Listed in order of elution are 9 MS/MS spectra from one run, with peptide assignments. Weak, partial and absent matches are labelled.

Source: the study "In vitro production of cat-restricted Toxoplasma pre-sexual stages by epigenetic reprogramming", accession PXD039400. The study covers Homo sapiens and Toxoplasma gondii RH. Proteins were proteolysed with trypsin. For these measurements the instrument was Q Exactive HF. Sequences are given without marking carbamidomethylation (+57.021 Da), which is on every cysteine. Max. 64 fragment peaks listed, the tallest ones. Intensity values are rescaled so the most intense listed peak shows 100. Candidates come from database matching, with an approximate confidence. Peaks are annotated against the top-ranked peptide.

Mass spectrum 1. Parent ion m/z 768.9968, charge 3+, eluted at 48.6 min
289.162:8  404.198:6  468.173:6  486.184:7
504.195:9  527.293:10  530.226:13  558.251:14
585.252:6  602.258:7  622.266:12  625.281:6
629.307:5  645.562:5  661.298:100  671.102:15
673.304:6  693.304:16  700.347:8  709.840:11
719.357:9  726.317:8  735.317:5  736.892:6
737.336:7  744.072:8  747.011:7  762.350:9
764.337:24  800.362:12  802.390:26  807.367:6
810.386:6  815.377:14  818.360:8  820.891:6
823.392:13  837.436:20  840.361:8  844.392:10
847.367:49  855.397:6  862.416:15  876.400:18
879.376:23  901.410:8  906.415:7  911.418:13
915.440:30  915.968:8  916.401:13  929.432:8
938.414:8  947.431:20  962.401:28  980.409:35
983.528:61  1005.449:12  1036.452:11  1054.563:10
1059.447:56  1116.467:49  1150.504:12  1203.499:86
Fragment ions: y6+ = 661.298 | y8+ +GE = 847.367 | y9+ +D = 962.401 | y10+ +P = 1059.447 | y10++ = 530.226 | y11+ +G = 1116.467 | y12+ +S = 1203.499 | y12++ = 602.258 | y18++ = 901.410 | b5+ = 504.195 | b8+ +VSQ = 818.360 | y15-H2O++ = 735.317 | b5-H2O+ = 486.184 | b6-H2O+ = 585.252
Proposed sequence: EDSTAVSQQGVSGPDGEPCEGAK (90%)

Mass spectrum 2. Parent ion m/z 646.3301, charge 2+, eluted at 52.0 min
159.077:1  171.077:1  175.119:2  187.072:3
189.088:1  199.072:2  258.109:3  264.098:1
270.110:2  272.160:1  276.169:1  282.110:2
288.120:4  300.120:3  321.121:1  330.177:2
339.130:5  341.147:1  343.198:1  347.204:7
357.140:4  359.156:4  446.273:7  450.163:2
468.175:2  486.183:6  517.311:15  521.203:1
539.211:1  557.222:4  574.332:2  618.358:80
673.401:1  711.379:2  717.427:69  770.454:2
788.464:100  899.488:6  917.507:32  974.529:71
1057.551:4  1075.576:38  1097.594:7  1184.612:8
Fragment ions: y1+ +R = 175.119 | y2+ +T = 276.169 | y3+ +A = 347.204 | y4+ +V = 446.273 | y5+ +A = 517.311 | y6+ +T = 618.358 | y7+ +V = 717.427 | y8+ +A = 788.464 | y9+ +E = 917.507 | y10+ +G = 974.529 | y11+ +T = 1075.576 | y3-NH3+ = 330.177 | y8-H2O+ = 770.454 | y9-H2O+ = 899.488 | b2-H2O+ = 199.072 | b3-H2O+ = 300.120 | b4-H2O+ = 357.140 | b5-H2O+ = 486.183 | b6-H2O+ = 557.222 | a2+ = 189.088 | internal TG = 159.077 | internal GE = 187.072 | internal GEA = 258.109 | internal TGE-H2O = 270.110 | internal AVT = 272.160 | internal TGE = 288.120 | internal AVTA = 343.198 | internal TGEA = 359.156
Proposed sequence: ESTGEAVTAVATR (99%)

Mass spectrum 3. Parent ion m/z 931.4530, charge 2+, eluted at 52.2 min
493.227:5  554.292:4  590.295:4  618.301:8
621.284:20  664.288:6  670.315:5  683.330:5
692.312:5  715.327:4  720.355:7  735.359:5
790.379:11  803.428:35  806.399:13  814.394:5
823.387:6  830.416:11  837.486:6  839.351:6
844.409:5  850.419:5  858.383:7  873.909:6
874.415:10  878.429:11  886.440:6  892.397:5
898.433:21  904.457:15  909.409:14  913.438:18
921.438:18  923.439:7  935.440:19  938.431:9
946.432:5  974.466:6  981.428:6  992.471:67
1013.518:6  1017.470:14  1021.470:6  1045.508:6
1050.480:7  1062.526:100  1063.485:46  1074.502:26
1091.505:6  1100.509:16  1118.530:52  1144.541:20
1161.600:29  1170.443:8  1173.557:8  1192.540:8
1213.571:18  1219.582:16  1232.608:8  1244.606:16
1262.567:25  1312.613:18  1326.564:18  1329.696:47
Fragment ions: y8+ = 803.428 | y9+ +T = 904.457 | y11+ +AS = 1062.526 | y12+ +V = 1161.600 | y14+ +PA = 1329.696 | y9-H2O+ = 886.440 | y10-NH3+ = 974.466 | y11-NH3+ = 1045.508
Proposed sequence: EEGESPAVASTPNTLSSGK picked at isotope +1 (75%)

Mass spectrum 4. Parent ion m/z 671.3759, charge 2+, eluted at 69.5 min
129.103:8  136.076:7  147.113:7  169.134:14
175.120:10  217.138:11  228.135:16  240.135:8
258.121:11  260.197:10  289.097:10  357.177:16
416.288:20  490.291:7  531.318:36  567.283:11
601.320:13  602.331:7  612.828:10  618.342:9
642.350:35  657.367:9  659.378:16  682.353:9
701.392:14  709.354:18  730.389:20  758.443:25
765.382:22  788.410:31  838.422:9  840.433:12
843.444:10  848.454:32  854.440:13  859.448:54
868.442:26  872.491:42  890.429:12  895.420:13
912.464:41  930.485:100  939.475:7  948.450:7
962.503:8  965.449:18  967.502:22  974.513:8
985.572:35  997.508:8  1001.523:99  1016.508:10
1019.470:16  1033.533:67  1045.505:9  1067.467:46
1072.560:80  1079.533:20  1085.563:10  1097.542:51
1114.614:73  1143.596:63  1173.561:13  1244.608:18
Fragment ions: y1+ +K = 147.113 | y2+ +L = 260.197 | y4+ +GV = 416.288 | y5+ +N(deam) = 531.318 | y6+ +Q = 659.378 | y7+ +V = 758.443 | y8+ +N = 872.491 | y9+ +L = 985.572 | y10+ +E = 1114.614 | b2+ +VQ = 228.135 | b3+ +E = 357.177 | y1-H2O+ = 129.103 | y6-NH3+ = 642.350 | y11-H2O++ = 612.828 | b5-NH3+ = 567.283
Proposed sequence: VQELNVQN(deam)GVLK (99%)

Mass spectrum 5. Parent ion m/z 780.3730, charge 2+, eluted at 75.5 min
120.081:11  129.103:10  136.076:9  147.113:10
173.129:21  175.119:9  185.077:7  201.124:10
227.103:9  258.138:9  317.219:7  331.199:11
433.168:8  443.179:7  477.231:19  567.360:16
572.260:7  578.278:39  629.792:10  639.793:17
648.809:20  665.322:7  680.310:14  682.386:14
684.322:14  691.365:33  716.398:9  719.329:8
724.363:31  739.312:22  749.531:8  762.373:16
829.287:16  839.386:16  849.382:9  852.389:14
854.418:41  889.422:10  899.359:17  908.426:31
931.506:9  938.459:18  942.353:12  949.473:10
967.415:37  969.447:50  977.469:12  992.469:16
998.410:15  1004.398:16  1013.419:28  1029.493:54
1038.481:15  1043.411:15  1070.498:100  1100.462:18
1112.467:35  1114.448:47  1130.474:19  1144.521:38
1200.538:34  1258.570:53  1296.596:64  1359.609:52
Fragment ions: y1+ +K = 147.113 | y3+ +AV = 317.219 | y5+ +HL = 567.360 | y6+ +D = 682.386 | y8+ +W(diox)E = 1029.493 | y9+ +D = 1144.521 | y10+ +N = 1258.570 | y10++ = 629.792 | y11+ +T = 1359.609 | y11++ = 680.310 | b2+ +SL = 201.124 | y1-H2O+ = 129.103 | a2+ = 173.129
Proposed sequence: SLTNDW(diox)EDHLAVK (90%)

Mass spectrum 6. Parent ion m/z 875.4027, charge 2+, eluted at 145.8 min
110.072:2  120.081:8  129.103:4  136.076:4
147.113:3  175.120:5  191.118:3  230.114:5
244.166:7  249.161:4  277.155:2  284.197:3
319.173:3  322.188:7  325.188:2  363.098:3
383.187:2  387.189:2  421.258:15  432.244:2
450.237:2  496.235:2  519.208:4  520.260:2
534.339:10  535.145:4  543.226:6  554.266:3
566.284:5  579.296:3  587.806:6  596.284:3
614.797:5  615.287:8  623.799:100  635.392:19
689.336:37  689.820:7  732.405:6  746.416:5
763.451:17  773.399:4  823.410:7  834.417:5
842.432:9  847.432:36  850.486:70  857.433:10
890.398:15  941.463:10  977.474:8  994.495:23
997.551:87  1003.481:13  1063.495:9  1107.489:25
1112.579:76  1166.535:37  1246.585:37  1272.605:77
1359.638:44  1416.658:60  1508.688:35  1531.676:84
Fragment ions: y1+ +R = 175.120 | y2+ +F = 322.188 | y3+ +V = 421.258 | y4+ +I = 534.339 | y5+ +T = 635.392 | y6+ +Q = 763.451 | y7+ +S = 850.486 | y8+ +F = 997.551 | y9+ +D = 1112.579 | y10+ +C = 1272.605 | y11+ +S = 1359.638 | y12+ +G = 1416.658 | y13+ +N(deam) = 1531.676 | y6-NH3+ = 746.416 | a2+ = 191.118 | internal QT = 230.114 | internal SCD = 363.098 | imm. F = 120.081
Proposed sequence: FAN(deam)GSCDFSQTIVFR (90%)

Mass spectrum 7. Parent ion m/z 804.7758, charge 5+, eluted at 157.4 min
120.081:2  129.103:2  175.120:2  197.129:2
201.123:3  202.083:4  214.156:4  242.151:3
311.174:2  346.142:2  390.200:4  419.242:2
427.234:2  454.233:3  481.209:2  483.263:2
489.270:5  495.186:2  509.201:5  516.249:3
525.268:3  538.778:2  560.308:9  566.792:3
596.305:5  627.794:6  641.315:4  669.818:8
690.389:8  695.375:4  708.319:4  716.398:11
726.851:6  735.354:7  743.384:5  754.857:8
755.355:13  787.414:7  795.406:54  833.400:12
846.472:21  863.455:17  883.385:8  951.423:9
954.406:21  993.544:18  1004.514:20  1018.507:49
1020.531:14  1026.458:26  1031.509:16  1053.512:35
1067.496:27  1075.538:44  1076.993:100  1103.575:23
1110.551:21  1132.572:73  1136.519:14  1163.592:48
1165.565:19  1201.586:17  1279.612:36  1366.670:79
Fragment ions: y4+ = 454.233 | y5+ +A = 525.268 | y6+ +A = 596.305 | y7+ +V = 695.375 | y12++ = 669.818 | y21++ = 1163.592 | y28+++ = 1053.512 | b2+ +SN = 202.083 | y1-H2O+ = 129.103 | imm. F = 120.081
Proposed sequence: SNADDSTVADEEDESKPGKLHNDLIHCAFQVAAYGSK picked at isotope +1 (85%)

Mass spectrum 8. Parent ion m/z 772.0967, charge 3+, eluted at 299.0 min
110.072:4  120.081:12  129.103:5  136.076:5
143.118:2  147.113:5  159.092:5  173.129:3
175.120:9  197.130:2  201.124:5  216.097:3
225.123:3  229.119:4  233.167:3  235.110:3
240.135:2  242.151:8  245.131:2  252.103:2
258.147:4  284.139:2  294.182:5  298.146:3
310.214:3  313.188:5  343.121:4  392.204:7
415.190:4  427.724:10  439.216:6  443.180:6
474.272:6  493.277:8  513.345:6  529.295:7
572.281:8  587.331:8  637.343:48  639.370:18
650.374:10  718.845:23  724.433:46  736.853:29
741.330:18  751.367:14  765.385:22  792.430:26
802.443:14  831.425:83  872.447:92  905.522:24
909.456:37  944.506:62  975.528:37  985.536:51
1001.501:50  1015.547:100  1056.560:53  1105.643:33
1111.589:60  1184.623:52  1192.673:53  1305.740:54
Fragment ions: y1+ +R = 175.120 | y5+ = 637.343 | y7+ +GH = 831.425 | y8+ +L = 944.506 | y9+ +A = 1015.547 | b8+ = 872.447 | b9+ +L = 985.536 | b9++ = 493.277 | b10+ +A = 1056.560 | b11+ +Q = 1184.623 | y10-NH3+ = 1111.589 | b7-H2O++ = 392.204 | b8-H2O++ = 427.724 | internal VT-CO = 173.129 | internal VT = 201.124 | internal EV = 229.119 | internal QL = 242.151 | internal LAQ = 313.188 | imm. H = 110.072 | imm. F = 120.081
Proposed sequence: RVSEEVTALAQLALGHPFFAR picked at isotope +2 (90%)

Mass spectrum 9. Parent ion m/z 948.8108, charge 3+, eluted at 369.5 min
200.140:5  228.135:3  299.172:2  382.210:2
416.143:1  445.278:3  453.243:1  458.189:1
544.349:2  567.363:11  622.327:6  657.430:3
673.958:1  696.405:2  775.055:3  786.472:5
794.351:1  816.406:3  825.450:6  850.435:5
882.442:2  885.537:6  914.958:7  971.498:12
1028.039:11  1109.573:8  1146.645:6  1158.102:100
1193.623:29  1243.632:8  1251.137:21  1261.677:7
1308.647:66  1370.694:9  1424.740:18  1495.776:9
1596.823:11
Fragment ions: y5+ = 567.363 | y6+ +E = 696.405 | y7+ +E = 825.450 | y10+ +RFD = 1243.632 | y10++ = 622.327 | y14++ = 850.435 | y15++ +E = 914.958 | y16++ +L = 971.498 | y17++ +I = 1028.039 | y18++ +Y = 1109.573 | y19++ +P = 1158.102 | y20++ +A = 1193.623 | y21++ +D = 1251.137 | y22++ +D = 1308.647 | b2+ +NI = 228.135 | b4+ +DD = 458.189 | a2+ = 200.140
Proposed sequence: NIDDAPYILEEIVDRFDEEPPVVR picked at isotope +1 (99%)